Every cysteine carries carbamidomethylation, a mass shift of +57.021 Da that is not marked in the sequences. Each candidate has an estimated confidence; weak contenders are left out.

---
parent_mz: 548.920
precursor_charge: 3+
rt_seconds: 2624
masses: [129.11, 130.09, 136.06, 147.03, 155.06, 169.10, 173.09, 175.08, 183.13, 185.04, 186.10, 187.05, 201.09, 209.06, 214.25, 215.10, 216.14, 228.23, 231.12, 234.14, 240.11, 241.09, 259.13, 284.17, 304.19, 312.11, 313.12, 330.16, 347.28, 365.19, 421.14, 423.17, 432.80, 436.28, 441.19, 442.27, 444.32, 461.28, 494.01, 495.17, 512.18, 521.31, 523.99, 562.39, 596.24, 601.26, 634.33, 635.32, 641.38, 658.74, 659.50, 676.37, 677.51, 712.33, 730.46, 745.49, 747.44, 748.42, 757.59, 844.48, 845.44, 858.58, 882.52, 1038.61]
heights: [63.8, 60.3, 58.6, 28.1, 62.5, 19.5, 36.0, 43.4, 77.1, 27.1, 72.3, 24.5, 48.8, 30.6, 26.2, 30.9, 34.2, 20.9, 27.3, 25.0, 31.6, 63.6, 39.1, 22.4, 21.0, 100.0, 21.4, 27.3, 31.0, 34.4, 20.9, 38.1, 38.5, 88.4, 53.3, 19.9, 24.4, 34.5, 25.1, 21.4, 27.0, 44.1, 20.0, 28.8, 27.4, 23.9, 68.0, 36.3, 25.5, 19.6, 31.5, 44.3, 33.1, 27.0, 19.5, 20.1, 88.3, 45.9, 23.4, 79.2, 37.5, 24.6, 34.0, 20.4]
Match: [-17.0265]-QAEEAEEQANTNLSK
Reliability: firm, 99%
Could also be: none in contention
Elemental formula: C66H105N19O30
Theoretical neutral mass: 1643.7275 Da
Intensity explained: 35%
Bond coverage: 11 of 14
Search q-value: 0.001
Precursor neutral mass: 1643.738 Da
Order taken from the database: Q1-A2, E6-Q8
Ion assignments:
129.11  y1-H2O
147.03  y1
155.06  a2
183.13  b2
231.12  y4²⁺
234.14  y2
284.17  a3
312.11  b3
347.28  y3
423.17  b4-H2O
441.19  b4
442.27  b4 13C
444.32  y4-NH3
461.28  y4
512.18  b5
562.39  y5
676.37  y6
747.44  y7
748.42  y7 13C

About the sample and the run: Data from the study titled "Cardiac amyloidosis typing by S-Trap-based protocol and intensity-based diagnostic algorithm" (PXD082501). Sample species: Homo sapiens. The proteins were cleaved with trypsin. Instrument used: Orbitrap Fusion. Fragmentation used: HCD. Expect fragment mass errors of up to 0.5 m/z.